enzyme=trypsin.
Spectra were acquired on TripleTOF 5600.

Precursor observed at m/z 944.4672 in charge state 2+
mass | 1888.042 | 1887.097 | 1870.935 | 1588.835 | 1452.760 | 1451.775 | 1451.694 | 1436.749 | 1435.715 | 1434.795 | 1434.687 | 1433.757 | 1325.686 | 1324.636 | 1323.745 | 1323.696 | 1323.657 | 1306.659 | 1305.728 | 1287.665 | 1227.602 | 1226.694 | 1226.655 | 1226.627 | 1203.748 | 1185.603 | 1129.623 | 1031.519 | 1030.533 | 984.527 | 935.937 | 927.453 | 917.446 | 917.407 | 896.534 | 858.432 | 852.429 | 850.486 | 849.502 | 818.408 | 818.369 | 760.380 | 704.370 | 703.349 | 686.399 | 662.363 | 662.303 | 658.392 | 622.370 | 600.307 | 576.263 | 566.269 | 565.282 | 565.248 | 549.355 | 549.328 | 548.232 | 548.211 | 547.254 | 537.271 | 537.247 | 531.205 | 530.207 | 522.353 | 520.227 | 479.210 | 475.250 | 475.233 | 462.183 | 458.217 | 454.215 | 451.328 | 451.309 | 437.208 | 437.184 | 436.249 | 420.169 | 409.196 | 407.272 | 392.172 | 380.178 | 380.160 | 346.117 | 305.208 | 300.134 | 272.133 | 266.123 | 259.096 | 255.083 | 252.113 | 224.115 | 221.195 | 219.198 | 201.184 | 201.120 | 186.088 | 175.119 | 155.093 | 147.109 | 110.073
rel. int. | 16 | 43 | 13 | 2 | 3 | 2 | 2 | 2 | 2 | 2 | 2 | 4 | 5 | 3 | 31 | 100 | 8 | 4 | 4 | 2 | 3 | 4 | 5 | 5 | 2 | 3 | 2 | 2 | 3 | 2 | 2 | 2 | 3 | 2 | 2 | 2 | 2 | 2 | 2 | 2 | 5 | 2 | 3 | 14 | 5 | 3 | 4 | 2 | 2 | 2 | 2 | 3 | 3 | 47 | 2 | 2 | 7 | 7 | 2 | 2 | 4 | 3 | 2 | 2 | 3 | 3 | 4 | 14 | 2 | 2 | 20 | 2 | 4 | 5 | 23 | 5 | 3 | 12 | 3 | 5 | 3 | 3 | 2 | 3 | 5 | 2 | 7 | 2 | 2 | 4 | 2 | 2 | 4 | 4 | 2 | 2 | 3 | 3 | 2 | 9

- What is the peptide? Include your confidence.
  NANHQPPVLVDLDWNR (confidence 99%)

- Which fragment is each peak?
  110.073 imm. H, 175.119 y1, 186.088 b2, 266.123 int HQ, 272.133 a3, 300.134 b3, 409.196 a4, 420.169 b4-17, 437.184 b4, 458.217 y3-17, 475.233 y3, 548.211 b5-17, 565.248 b5, 662.303 b6, 662.363 y11^2+, 703.349 y5, 818.369 y6, 858.432 b8, 917.446 y7, 1030.533 y8, 1185.603 b11, 1226.655 y10, 1306.659 y11-17, 1323.696 y11, 1433.757 y12-18, 1451.775 y12, 1588.835 y13

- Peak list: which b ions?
  b2, b3, b4, b5, b6, b8 and b11.

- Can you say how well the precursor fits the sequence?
  Error -10.0 ppm vs. calculated m/z 944.4766.

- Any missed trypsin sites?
  Missed cleavages: none.